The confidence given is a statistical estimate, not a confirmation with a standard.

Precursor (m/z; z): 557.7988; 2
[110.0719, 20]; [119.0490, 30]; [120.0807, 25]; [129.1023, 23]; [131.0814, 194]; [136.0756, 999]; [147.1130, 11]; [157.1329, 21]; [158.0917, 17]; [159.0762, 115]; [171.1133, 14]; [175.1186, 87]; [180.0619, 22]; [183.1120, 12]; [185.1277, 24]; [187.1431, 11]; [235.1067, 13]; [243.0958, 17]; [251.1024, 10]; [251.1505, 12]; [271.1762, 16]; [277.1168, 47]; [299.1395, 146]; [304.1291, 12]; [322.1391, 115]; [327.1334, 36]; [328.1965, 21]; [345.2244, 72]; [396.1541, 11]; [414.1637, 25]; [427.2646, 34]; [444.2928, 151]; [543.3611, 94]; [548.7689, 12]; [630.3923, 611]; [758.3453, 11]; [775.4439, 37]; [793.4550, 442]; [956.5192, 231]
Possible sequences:
1. SAYYSVVGLR - firm, 99%
Mass error: +1.1 ppm; Intensity explained: 92%; Bond coverage: 7 of 9; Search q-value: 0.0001; From protein: Dolichyl-diphosphooligosaccharide--protein glycosyltransferase subunit 2 isoform X1 (rpn2, A0AC58GPH3); Position in protein: 48-57; Species: Danio rerio
Assignments:
131.0814	a2
136.0756	Imm-Y
158.0917	y1-NH3
159.0762	b2
171.1133	int GL
175.1186	y1
235.1067	int AY
251.1024	int YS
271.1762	y2-NH3
299.1395	int YY-CO
304.1291	b3-H2O
322.1391	b3
327.1334	int YY
328.1965	y3-NH3
345.2244	y3
396.1541	int YYS-H2O
414.1637	int YYS
427.2646	y4-NH3
444.2928	y4
543.3611	y5
630.3923	y6
775.4439	y7-H2O
793.4550	y7
956.5192	y8

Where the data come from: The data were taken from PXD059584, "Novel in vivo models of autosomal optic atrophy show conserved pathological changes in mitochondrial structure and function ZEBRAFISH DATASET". In terms of species, the sample is from Danio rerio. Experimental condition: material: larval heads. Digestion: trypsin. Mass spectrometer: Q Exactive. Fragments with a clear isotope pattern were recalculated as singly charged ions.